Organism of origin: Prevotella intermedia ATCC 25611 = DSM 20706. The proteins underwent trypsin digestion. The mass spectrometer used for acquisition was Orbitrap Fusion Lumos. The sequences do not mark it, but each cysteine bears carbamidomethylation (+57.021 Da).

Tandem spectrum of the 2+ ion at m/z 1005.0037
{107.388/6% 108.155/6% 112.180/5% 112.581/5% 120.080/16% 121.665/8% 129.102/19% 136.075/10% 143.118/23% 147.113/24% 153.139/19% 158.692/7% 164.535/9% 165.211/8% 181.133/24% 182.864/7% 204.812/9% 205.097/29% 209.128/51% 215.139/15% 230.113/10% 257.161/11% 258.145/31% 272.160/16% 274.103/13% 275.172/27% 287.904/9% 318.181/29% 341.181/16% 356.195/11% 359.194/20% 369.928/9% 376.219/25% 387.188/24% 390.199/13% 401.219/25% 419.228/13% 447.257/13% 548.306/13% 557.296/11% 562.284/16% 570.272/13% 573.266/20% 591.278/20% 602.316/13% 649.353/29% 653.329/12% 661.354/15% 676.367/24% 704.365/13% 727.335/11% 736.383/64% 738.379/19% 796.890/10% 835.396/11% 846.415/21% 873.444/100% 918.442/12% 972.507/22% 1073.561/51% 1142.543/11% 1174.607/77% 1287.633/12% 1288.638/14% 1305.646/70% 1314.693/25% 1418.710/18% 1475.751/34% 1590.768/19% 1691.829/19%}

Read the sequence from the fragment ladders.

For the precursor at m/z 1005.0037 in charge state 2+, the neutral mass is 2007.993 Da.

Stepping through the y ions from the C-terminus, beginning from water plus a proton (19.018):
y1 147.113: +128.095 = K
y2 275.172: +128.059 = Q
y3 376.219: +101.047 = T
y4 447.257: +71.038 = A
y5 548.306: +101.049 = T
y6 649.353: +101.047 = T
y7 736.383: +87.030 = S
y8 873.444: +137.061 = H
y9 972.507: +99.063 = V
y10 1073.561: +101.054 = T
y11 1174.607: +101.046 = T
y12 1305.646: +131.039 = M
y14 1475.751: +170.105 = a gap that fits A + V, or G + L/I (order open)
y15 1590.768: +115.017 = D
y16 1691.829: +101.061 = T
Between the last y ion and the whole peptide (MH+): 317.17 = an unresolved gap

Here is the b series, read from the N-terminus and starting from a proton (1.007):
b2 205.097: +204.090 = a gap that fits F + G (order open)
b3 318.181: +113.084 = L/I
b4 419.228: +101.047 = T
b6 591.278: +172.050 = a gap that fits D + G (order open)
b7 704.365: +113.087 = L/I
b8 835.396: +131.031 = M

Joining the ladders at b 591.278 and y 1475.751: 57.02 = G

Reading, N- to C-terminus: <gap 204.090>LTDGLMTTVHSTTATQK (unresolved stretches are given as masses). Read L as L or I.

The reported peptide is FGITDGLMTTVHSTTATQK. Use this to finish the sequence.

The gap of 204.090 is FG, calculated 204.090.
Total: 2007.994 Da calculated, 2007.993 Da from the precursor.

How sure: 99%
Annotation: {"873.444": "y8", "1174.607": "y11", "1305.646": "y12", "736.383": "y7", "1073.561": "y10", "1475.751": "y14", "258.145": "y2-NH3", "649.353": "y6", "318.181": "b3", "205.097": "b2", "275.172": "y2", "376.219": "y3", "401.219": "b4-H2O", "676.367": "a7", "387.188": "GITD internal", "147.113": "y1", "972.507": "y9", "846.415": "y16++", "573.266": "b6-H2O", "591.278": "b6", "359.194": "y3-NH3", "1590.768": "y15", "1691.829": "y16", "738.379": "y14++", "129.102": "y1-H2O", "120.080": "Imm-F", "272.160": "GIT internal", "215.139": "IT internal", "1288.638": "y12-H2O 13C", "548.306": "y5", "274.103": "TDG internal", "704.365": "b7", "447.257": "y4", "419.228": "b4", "1287.633": "y12-H2O", "653.329": "y12++", "918.442": "b9-H2O", "835.396": "b8", "257.161": "y2-H2O", "230.113": "TQ internal"}